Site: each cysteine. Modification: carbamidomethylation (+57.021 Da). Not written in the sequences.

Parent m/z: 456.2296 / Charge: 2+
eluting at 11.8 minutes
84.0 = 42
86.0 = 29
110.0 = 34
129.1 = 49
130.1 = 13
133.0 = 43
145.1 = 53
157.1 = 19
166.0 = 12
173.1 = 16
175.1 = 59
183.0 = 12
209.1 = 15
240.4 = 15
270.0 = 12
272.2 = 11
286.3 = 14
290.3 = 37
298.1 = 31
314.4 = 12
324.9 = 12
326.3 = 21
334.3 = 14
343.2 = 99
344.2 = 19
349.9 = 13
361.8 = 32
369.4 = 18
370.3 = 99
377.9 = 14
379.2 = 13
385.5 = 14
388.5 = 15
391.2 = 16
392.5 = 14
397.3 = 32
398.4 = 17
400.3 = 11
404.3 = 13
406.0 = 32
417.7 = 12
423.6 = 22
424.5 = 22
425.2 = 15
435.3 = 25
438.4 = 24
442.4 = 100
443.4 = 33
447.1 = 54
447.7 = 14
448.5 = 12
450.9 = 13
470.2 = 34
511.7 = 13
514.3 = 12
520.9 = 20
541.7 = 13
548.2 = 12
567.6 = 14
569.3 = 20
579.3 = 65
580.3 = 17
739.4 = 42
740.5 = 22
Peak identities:
m/z 110.0: imm. H
m/z 145.1: a2
m/z 157.1: y1-H2O
m/z 173.1: b2
m/z 175.1: y1
m/z 290.3: y5 2+
m/z 326.3: y3-NH3
m/z 343.2: y3
m/z 370.3: y6 2+
m/z 406.0: y7 2+
m/z 442.4: y4
m/z 443.4: y4 13C
m/z 447.1: precursor-H2O 2+
m/z 470.2: b4
m/z 569.3: b5
m/z 579.3: y5
m/z 580.3: y5 13C
m/z 739.4: y6
m/z 740.5: y6 13C
Possible sequences:
#1 TACHVPAR: 0.99
Mods: only the fixed ones
Calculated monoisotopic mass: 910.4443 Da
Share of listed intensity explained: 51%
Backbone bonds with an ion: 6 of 7
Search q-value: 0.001
Observed mass: 910.445 Da
Residues whose order the peaks leave open: P6-A7

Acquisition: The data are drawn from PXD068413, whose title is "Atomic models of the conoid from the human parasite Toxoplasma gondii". The sample material stems from Toxoplasma gondii. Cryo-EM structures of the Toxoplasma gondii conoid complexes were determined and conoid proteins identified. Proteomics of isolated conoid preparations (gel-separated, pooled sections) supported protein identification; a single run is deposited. Peptides were generated by digestion with trypsin. What were the spectra measured on? Orbitrap Eclipse. Low-resolution MS/MS; allow 0.5 m/z on fragment masses.